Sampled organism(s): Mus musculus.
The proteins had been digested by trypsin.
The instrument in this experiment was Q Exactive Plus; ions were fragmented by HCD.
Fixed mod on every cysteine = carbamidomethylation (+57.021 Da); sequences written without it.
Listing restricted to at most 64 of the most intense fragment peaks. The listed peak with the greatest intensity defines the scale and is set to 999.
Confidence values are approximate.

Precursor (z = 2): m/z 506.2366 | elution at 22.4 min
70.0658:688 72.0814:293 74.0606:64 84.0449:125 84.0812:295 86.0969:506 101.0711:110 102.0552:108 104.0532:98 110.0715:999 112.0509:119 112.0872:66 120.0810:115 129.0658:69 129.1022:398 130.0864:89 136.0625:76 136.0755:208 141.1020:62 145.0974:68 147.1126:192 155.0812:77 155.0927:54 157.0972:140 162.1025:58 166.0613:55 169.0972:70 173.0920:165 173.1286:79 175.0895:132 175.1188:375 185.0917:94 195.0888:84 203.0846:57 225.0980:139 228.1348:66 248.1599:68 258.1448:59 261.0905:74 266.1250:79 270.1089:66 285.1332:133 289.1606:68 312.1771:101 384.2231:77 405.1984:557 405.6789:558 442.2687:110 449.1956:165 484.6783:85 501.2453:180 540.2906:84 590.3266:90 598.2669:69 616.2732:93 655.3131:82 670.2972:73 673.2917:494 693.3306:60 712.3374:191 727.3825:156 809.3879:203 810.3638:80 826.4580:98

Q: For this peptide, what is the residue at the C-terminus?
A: Arginine, R.

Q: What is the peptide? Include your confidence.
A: MAPGDVEHR
Reliability: near certain

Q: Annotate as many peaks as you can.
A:
175.1188  y1
312.1771  y2
540.2906  y4
655.3131  y5
712.3374  y6
809.3879  y7
405.1984  y7^2
203.0846  b2
175.0895  a2
270.1089  internal-PGD
70.0658  P immonium
72.0814  V immonium
84.0449  E-H2O immonium
102.0552  E immonium
104.0532  M immonium
110.0715  H immonium
112.0872  R-NH3 immonium

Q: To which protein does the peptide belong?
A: Sodium-dependent phosphate transporter 1 (Slc20a1, Q61609), residues 291 to 299.